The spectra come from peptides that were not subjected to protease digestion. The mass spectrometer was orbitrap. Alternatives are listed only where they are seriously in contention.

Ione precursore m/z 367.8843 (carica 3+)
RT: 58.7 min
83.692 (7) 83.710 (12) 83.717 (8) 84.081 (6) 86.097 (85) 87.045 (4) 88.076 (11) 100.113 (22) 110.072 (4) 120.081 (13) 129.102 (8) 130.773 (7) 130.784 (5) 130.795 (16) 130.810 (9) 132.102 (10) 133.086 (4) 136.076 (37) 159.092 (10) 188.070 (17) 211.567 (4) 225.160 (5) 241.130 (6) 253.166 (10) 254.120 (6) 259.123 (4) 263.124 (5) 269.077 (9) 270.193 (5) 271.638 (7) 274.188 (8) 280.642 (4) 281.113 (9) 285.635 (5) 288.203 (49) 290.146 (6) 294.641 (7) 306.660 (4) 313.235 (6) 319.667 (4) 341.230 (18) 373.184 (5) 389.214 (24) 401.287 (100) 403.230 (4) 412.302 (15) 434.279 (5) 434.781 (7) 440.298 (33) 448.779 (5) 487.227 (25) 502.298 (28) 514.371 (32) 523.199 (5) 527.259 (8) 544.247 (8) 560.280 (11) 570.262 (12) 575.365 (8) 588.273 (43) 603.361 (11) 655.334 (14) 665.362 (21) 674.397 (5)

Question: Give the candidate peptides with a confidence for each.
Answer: TRDNTLIRI (near certain, 99%)

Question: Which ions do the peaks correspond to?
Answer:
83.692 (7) [?] 83.710 (12) [?] 83.717 (8) [?] 84.081 (6) [?] 86.097 (85) [imm(L/I)] 87.045 (4) [?] 88.076 (11) [?] 100.113 (22) [?] 110.072 (4) [?] 120.081 (13) [?] 129.102 (8) [?] 130.773 (7) [?] 130.784 (5) [?] 130.795 (16) [?] 130.810 (9) [?] 132.102 (10) [y_1] 133.086 (4) [?] 136.076 (37) [?] 159.092 (10) [?] 188.070 (17) [?] 211.567 (4) [?] 225.160 (5) [?] 241.130 (6) [b_2-NH3] 253.166 (10) [?] 254.120 (6) [?] 259.123 (4) [?] 263.124 (5) [?] 269.077 (9) [?] 270.193 (5) [y_2-H2O] 271.638 (7) [?] 274.188 (8) [?] 280.642 (4) [?] 281.113 (9) [?] 285.635 (5) [b_5-H2O^2+] 288.203 (49) [y_2] 290.146 (6) [?] 294.641 (7) [b_5^2+] 306.660 (4) [?] 313.235 (6) [?] 319.667 (4) [?] 341.230 (18) [?] 373.184 (5) [b_3] 389.214 (24) [?] 401.287 (100) [y_3] 403.230 (4) [?] 412.302 (15) [?] 434.279 (5) [?] 434.781 (7) [?] 440.298 (33) [?] 448.779 (5) [?] 487.227 (25) [b_4] 502.298 (28) [?] 514.371 (32) [y_4] 523.199 (5) [?] 527.259 (8) [?] 544.247 (8) [?] 560.280 (11) [a_5] 570.262 (12) [b_5-H2O] 575.365 (8) [?] 588.273 (43) [b_5] 603.361 (11) [?] 655.334 (14) [?] 665.362 (21) [?] 674.397 (5) [?]